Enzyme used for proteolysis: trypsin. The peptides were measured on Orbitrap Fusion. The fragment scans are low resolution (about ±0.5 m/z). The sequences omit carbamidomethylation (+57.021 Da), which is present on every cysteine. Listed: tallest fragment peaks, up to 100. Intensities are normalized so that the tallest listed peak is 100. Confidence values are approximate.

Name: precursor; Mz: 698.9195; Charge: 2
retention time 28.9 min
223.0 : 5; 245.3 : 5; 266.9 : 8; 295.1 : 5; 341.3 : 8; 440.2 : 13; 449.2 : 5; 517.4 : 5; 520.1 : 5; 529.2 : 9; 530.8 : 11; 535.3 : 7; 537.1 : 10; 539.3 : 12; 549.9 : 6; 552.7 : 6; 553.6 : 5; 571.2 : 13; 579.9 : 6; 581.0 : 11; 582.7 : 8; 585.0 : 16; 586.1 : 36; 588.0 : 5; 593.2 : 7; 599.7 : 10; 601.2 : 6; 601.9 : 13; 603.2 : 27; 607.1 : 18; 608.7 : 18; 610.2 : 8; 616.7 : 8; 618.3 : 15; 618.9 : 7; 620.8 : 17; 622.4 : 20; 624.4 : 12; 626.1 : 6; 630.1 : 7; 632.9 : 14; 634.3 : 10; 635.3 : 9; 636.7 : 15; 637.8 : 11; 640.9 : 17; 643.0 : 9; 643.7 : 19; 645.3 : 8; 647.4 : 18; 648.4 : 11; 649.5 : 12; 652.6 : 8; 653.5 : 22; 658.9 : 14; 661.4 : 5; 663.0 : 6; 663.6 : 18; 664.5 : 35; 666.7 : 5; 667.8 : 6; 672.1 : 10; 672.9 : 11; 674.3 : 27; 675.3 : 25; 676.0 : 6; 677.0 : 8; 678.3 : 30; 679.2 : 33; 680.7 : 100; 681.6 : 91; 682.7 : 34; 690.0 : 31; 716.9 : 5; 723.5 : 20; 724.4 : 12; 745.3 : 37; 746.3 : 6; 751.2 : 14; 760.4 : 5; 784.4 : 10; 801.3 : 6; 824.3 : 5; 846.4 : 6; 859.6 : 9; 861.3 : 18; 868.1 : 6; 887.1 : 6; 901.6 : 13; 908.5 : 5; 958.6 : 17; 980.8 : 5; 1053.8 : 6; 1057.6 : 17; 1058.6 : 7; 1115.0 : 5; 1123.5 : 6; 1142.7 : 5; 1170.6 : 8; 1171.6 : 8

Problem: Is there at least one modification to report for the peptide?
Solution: No reportable modification.

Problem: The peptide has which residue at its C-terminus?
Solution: It is arginine (R).

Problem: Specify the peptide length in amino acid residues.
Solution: The peptide is 16 residues long.

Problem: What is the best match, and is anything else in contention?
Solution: ILIVGGVAGGATAAAR - secure, 99%

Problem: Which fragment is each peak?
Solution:
- b6-H2O, 535.3
- y14²⁺, 586.1
- a7, 624.4
- b7, 652.6
- y8, 674.3
- p-H2O²⁺, 690.0
- b8, 723.5
- b8 13C, 724.4
- y9, 745.3
- y9 13C, 746.3
- b11, 908.5
- y12, 958.6
- y13, 1057.6
- y13 13C, 1058.6
- y14, 1170.6